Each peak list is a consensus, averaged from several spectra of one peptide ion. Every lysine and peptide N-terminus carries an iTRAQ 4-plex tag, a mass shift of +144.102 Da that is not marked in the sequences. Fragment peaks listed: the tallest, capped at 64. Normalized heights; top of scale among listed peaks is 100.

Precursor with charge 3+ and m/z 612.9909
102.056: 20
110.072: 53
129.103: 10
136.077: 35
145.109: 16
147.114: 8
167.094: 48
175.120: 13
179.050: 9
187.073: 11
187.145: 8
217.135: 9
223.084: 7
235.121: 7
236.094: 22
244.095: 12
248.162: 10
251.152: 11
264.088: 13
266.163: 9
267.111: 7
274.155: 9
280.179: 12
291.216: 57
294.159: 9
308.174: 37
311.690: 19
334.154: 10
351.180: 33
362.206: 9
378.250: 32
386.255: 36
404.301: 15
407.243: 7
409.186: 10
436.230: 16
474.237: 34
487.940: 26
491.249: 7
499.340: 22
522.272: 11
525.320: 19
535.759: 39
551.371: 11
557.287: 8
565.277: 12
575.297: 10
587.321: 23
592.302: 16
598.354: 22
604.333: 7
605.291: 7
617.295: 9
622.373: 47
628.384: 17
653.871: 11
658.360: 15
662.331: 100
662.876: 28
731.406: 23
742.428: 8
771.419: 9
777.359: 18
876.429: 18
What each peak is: 102.056 (Imm-E), 145.109 (whole tag), 244.095 (EGG internal), 291.216 (y1+), 311.690 (y4++), 378.250 (y2+), 386.255 (b3+), 499.340 (b4+), 525.320 (y3+), 622.373 (y4+), 628.384 (b5+), 742.428 (b7+)
Matches: {"VAAIEGGEGDATPFSK": "99%"}
Formula: C75[13C]6H129N19[15N]2O27
Theoretical neutral mass: 1835.9509 Da
Intensity explained: 25%
Bonds covered: 8 of 15
Stretches of unproven order: V1-A3, E8-T12

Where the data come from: Sample origin: Plasmodium falciparum. Fragment ions were generated by HCD.